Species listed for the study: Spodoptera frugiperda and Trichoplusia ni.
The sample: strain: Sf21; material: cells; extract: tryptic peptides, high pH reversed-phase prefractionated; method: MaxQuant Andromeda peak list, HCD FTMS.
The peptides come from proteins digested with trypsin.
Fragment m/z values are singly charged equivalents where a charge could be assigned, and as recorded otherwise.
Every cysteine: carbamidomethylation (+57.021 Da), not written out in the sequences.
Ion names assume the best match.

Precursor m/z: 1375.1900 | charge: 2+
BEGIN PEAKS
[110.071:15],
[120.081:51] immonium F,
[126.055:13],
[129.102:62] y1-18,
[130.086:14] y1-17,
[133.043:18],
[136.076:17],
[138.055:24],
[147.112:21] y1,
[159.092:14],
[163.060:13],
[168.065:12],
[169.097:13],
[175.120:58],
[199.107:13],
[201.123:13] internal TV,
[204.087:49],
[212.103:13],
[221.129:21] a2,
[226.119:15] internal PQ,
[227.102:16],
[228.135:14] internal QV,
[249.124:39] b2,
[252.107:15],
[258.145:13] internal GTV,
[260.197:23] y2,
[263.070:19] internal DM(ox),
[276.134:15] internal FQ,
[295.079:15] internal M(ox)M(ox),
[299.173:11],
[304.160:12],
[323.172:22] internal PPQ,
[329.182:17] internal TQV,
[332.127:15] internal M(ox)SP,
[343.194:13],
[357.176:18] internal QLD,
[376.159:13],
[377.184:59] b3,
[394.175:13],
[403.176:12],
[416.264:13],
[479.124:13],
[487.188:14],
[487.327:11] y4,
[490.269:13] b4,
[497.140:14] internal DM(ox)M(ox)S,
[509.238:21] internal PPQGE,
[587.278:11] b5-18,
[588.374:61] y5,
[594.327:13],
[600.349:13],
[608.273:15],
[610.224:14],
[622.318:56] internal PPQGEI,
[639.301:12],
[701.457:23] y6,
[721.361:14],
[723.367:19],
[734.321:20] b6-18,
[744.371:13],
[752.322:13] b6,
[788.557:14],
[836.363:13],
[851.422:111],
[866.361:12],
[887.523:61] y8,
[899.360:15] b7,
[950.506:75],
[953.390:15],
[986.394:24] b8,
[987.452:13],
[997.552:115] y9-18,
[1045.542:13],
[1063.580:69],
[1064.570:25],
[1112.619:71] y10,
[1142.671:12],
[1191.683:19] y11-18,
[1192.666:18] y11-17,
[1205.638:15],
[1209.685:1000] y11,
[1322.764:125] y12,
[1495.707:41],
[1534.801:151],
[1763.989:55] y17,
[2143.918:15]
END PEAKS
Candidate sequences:
#1 TFQLDM(ox)M(ox)SPSGTVLPPQGEITQVLK, probability 99%
Mods: oxidation on M6 and oxidation on M7 | Elemental formula: C120H197N29O40S2 | Precursor mass error: -2.2 ppm | Share of listed intensity explained: 66% | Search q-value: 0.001 | Stretches of unproven order: T1-F2, D5-M6, P9-V13, P16-Q17, G18-E19, Q22-V23